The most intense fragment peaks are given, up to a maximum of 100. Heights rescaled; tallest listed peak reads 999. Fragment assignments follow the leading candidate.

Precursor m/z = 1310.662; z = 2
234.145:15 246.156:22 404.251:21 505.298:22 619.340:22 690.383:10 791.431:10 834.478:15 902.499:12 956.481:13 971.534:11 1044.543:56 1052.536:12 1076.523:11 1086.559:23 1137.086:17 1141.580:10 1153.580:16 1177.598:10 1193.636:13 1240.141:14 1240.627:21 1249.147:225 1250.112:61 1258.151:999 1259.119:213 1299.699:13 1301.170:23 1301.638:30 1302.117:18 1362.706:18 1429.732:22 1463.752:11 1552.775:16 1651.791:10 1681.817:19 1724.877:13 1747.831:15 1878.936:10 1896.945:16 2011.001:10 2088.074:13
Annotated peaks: 234.145 = y2 +SK, 404.251 = y4 +GL, 505.298 = y5 +T, 619.340 = y6 +N, 690.383 = y7 +A, 791.431 = y8 +T, 1052.536 = y11 +GGF, 1153.580 = y12 +T
Hits:
1. ELNQPIIM[Oxidation]HDFITGGFTANTGLSK - fairly high
2. ELNQPIIMH[Oxidation]DFITGGFTANTGLSK - very low
The peaks do not settle the modification site.
Elemental formula: C116H182N30O37S
Intensity explained: 6%
Bond coverage: 8 of 23
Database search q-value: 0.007
Precursor neutral mass: 2619.309 Da
Residues whose order the peaks leave open: E1-I12, G14-F16, G21-L22, S23-K24

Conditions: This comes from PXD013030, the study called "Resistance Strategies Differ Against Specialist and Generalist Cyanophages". Conditions of this sample: organism: Synechococcus; treatment: cyanophage infection. Protease used: trypsin. Fragmentation by HCD; spectra measured on Q Exactive.